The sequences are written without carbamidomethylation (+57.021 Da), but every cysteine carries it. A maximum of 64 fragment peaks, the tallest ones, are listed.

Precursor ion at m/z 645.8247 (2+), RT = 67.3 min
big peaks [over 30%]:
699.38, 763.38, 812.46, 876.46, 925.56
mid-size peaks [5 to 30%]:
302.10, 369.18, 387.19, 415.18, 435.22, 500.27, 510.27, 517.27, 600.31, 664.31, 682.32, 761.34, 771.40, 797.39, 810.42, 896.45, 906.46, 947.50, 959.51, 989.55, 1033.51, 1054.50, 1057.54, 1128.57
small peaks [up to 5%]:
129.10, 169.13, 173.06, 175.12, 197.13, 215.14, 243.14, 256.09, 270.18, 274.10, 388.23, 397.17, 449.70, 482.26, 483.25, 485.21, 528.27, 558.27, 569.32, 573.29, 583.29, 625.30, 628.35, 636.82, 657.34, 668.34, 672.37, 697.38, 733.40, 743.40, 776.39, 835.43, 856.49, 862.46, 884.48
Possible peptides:
- N[+0.9840]GEILVM[+15.9949]ENVR, probability 0.99
Calculated mass: 1289.6286 Da; Precursor mass error: +4.9 ppm; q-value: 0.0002; Taxon: Toxoplasma gondii; Precursor neutral mass: 1289.635 Da; Stretches of unproven order: N1-G2, N9-V10
Identified fragments:
* 812.46 = y7-CH4SO
* 699.38 = y6-CH4SO
* 876.46 = y7
* 763.38 = y6
* 600.31 = y5-CH4SO
* 664.31 = y5
* 302.10 = b3
* 989.55 = y8
* 415.18 = b4
* 517.27 = y4
* 387.19 = a4
* 500.27 = a5
* 175.12 = y1
* 528.27 = b5
* 636.82 = prec-H2O 2+
* 388.23 = y3
* 173.06 = b2
* 274.10 = a3
* 397.17 = b4-H2O

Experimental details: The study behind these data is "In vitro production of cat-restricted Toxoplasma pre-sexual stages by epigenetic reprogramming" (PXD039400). Organisms in this study: Homo sapiens and Toxoplasma gondii RH. The study tests whether the transcription factors AP2XII-1 and AP2XI-2 repress merozoite genes in Toxoplasma tachyzoites. Human fibroblasts were infected with an RH strain in which both factors carry auxin-inducible degrons. The cells were treated with indole-3-acetic acid for 24, 32 or 48 h or mock-treated, and whole-proteome changes were measured in three biological replicates per condition. Conditions of this sample: strain: RH AP2XII-1 mAID / AP2XI-2 mAID; material: infected human foreskin fibroblast cells; genotype: AP2XII-1 and AP2XI-2 conditional double knockdown (auxin-inducible degron); treatment: indole-3-acetic acid (AP2 depletion); time: 48 h; medium: DMEM with 10% fetal bovine serum. Digested with trypsin. The mass spectrometer was Q Exactive HF.